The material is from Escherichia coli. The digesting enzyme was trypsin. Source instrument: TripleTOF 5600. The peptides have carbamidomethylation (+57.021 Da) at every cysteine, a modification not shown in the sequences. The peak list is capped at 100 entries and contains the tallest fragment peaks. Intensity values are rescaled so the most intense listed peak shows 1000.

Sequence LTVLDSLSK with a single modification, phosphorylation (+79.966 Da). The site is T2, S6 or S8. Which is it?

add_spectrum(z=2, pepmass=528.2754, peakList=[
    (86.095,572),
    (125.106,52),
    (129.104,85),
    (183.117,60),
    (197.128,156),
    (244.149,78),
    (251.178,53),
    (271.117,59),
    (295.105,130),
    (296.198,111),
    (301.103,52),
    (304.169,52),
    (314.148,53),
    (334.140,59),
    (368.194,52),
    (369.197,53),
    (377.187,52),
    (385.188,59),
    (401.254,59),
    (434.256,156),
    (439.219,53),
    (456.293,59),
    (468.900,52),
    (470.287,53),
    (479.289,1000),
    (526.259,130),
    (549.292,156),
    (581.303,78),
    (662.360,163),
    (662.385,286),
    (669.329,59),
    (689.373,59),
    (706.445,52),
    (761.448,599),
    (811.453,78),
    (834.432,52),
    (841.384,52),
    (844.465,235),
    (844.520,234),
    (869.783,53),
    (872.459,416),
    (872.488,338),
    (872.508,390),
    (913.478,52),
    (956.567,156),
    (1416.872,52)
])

The modified site is T2, giving LT[Phospho]VLDSLSK. The signal assigned to y4 at 434.256, y6 at 662.360 and y7 at 761.448 is compatible with T2 and not with S6. y4 at 434.256, y6 at 662.360 and y7 at 761.448 will fit T2 but will not fit S8.

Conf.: 99%
Identified fragments: 479.289 (precursor-98(2+)), 761.448 (y7), 86.095 (L/I immonium), 844.465 (y8-98), 662.360 (y6), 197.128 (b2-98), 434.256 (y4), 549.292 (y5), 295.105 (b2), 296.198 (b3-98), 129.104 (y1-18), 811.453 (b8-98)